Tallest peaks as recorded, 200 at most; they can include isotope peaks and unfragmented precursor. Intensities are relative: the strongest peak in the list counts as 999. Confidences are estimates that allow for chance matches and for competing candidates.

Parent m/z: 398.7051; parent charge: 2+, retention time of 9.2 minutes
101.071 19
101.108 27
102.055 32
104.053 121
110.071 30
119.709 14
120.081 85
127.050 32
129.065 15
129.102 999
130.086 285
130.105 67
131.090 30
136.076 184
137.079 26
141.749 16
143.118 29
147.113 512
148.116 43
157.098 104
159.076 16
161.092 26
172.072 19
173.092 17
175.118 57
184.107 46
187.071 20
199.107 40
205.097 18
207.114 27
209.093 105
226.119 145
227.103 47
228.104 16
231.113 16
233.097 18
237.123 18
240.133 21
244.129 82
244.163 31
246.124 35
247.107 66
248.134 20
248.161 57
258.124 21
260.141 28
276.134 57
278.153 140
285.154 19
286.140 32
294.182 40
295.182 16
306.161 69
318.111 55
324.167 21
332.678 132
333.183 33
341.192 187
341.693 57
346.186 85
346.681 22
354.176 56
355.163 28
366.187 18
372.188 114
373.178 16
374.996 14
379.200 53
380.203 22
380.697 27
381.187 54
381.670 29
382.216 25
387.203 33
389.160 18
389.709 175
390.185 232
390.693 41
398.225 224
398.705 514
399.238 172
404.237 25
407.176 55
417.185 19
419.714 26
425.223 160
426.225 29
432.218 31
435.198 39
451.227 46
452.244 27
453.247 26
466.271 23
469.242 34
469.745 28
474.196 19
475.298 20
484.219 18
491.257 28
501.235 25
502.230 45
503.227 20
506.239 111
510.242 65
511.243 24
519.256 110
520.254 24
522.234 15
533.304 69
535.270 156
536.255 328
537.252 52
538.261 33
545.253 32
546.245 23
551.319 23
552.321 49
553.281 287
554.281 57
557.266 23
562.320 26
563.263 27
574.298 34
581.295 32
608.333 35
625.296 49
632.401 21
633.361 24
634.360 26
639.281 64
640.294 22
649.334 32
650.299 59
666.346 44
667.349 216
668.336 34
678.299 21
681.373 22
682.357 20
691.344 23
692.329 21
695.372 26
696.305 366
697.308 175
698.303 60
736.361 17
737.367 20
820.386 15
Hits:
1) VGSGAFMK, 0.98
Formula: C35H57N9O10S | Precursor mass error: +0.9 ppm | Explained intensity: 44% | Bonds covered: 5 of 7 | Protein's organism: Pseudosulfitobacter pseudonitzschiae | Observed mass: 795.396 Da
Peaks accounted for:
101.071 → int. GA-28
101.108 → imm. K
104.053 → imm. M
120.081 → imm. F
129.065 → int. GA
129.102 → a2
130.086 → y1-17
130.105 → a2 iso1
131.090 → y1-17 iso1
147.113 → y1
148.116 → y1 iso1
157.098 → b2
226.119 → b3-18
244.129 → b3
260.141 → y2-18
276.134 → int. GAF
278.153 → y2
354.176 → b5-18
372.188 → b5
398.705 → precursor(2+)
407.176 → int. GAFM
425.223 → y3
426.225 → y3 iso1
519.256 → b6
536.255 → y5-17
553.281 → y5
554.281 → y5 iso1
650.299 → b7
Probable second peptide in the scan: VGEMMTK, 2+, precursor 398.19. Ions: y2 248.161, b3 286.140, y3 379.200, y4 510.242, y5 639.281, y6 696.305

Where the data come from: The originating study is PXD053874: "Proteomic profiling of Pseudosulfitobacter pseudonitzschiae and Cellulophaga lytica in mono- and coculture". The study's record names Cellulophaga lytica and Pseudosulfitobacter pseudonitzschiae. Sample conditions: material: cells from agar colonies; medium: RMAR agar (1.2% agar). Digestion of the proteins employed trypsin. Mass spectrometer Orbitrap Exploris 480, fragmentation HCD.